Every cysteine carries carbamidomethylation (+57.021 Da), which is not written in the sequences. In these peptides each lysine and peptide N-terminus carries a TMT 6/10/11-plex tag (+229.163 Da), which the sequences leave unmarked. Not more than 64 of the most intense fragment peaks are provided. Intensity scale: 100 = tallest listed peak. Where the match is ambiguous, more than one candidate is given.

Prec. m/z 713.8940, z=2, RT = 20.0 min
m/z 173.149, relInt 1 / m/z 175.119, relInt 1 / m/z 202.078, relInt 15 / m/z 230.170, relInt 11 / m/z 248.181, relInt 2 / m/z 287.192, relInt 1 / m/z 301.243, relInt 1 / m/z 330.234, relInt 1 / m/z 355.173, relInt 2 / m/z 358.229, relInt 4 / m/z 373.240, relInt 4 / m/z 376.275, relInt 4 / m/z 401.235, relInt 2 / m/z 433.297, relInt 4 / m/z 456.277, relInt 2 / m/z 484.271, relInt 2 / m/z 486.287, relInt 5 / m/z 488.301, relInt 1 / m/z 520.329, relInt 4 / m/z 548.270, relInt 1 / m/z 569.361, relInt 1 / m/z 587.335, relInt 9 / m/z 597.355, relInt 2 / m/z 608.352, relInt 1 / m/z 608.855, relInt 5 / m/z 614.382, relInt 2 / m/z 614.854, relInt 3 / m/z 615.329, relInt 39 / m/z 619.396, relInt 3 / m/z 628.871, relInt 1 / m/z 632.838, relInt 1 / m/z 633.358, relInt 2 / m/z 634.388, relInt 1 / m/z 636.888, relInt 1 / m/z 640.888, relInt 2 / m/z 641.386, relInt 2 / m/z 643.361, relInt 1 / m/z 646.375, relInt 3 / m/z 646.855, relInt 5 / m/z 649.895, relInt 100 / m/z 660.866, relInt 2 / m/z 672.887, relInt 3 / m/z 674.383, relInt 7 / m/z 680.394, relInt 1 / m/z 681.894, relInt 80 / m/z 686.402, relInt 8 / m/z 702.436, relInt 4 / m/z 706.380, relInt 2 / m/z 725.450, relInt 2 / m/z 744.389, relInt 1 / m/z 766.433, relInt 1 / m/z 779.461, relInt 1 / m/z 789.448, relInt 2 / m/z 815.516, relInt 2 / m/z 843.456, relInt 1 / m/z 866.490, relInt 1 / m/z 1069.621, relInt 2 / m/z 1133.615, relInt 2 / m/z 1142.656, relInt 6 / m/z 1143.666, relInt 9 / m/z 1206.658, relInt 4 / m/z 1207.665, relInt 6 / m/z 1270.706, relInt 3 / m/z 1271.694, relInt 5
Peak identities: 681.894 prec-CH4SO^2 | 230.170 tag ion | 520.329 y3 | 702.436 y5-CH4SO | 433.297 y2 | 373.240 a2 | 376.275 y1 | 619.396 y4 | 597.355 b4-CH4SO | 401.235 b2 | 484.271 b3-CH4SO | 815.516 y6-CH4SO | 548.270 b3 | 287.192 b1 | 744.389 b5-CH4SO | 766.433 y5 | 843.456 b6-CH4SO
Suggested sequence: GNM[+15.9949]LM[+15.9949]VSGK (prob. 0.90)
Molecular formula: C54[13C]8H109N13[15N]2O18S2
Monoisotopic mass: 1425.7726 Da
Mass error: +0.6 ppm
Explained intensity: 31%
Bond coverage: 8 of 8
Residues the ladder does not order: none

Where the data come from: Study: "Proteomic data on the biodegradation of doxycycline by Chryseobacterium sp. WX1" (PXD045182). Species sampled: Chryseobacterium sp. P567. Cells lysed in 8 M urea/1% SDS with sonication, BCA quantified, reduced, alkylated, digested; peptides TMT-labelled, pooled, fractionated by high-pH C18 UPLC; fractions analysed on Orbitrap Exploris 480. The sample: strain: WX1; material: cells; time: 24 h; medium: doxycycline degradation medium. The digestion used trypsin. The mass spectrometer used was Orbitrap Exploris 480, with HCD as the fragmentation method.